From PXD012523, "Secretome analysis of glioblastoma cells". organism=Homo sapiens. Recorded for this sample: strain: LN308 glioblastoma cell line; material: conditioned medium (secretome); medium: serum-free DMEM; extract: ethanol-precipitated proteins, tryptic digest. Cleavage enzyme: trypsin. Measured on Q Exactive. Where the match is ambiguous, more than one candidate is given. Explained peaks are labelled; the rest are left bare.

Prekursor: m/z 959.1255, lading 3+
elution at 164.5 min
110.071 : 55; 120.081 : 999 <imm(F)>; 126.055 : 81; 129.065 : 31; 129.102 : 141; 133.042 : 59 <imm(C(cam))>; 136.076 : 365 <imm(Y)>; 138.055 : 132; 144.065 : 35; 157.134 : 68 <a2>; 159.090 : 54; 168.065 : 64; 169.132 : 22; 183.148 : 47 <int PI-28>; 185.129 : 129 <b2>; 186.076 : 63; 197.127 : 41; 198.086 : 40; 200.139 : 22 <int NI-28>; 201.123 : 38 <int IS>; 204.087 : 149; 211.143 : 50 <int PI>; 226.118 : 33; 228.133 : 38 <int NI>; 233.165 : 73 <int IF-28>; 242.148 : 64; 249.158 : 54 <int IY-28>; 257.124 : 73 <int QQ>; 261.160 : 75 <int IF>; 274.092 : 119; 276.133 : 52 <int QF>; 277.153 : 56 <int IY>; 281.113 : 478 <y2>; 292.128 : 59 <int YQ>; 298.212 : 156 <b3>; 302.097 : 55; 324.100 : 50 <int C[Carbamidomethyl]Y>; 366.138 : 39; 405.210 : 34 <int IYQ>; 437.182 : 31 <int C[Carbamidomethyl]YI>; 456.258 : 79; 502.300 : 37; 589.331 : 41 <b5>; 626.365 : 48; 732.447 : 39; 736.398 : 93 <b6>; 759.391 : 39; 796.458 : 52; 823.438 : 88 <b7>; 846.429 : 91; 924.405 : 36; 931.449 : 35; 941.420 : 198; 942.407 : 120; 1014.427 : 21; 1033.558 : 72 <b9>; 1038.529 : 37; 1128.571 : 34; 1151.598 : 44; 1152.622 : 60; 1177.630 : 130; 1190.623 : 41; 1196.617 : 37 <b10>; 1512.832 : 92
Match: ALIYQFSPIYTGNISSFQQC[Carbamidomethyl]YIFD (prob. 90%)
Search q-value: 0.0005; Protein match: Gamma-glutamyl hydrolase (GGH, Q92820); Neutral mass: 2874.355 Da; Order not shown by the fragments: A1-L2, Y4-Q5, P8-I9, T11-I22, F23-D24